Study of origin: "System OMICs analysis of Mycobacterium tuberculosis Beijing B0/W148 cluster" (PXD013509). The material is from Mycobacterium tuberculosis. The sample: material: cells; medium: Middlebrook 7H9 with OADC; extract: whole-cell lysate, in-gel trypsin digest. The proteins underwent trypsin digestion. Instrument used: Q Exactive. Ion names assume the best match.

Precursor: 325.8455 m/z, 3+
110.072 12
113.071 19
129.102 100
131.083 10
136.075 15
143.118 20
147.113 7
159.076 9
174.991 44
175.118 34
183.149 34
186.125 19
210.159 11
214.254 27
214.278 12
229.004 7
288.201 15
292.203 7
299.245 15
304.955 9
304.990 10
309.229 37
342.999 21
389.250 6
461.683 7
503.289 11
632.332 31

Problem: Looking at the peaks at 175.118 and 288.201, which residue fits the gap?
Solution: Measured gap 113.083 versus residue mass 113.084: a match to leucine or isoleucine (L/I).

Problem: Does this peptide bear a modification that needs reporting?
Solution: The answer is no.

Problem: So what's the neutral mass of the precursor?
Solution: Result 974.515 Da; calc: (m/z − 1.00728) × 3.

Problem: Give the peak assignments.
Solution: 175.118 y(1), 288.201 y(2), 389.250 y(3), 503.289 y(4), 632.332 y(5), 159.076 b(2), 186.125 y(3)-H2O²⁺, 131.083 a(2)

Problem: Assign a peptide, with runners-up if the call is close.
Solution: {"GTGKENTIR": 0.99}

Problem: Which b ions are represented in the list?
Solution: b2.

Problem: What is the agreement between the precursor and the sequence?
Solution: From the calculated m/z, 325.8454, an error of +0.2 ppm follows.

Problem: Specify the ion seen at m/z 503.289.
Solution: The ion y(4) gives the peak at m/z 503.289; it corresponds to the last 4 residues (NTIR), charge 1+.

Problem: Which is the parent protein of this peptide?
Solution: Chaperone protein DnaK (dnaK, P9WMJ9), residues 466 to 474.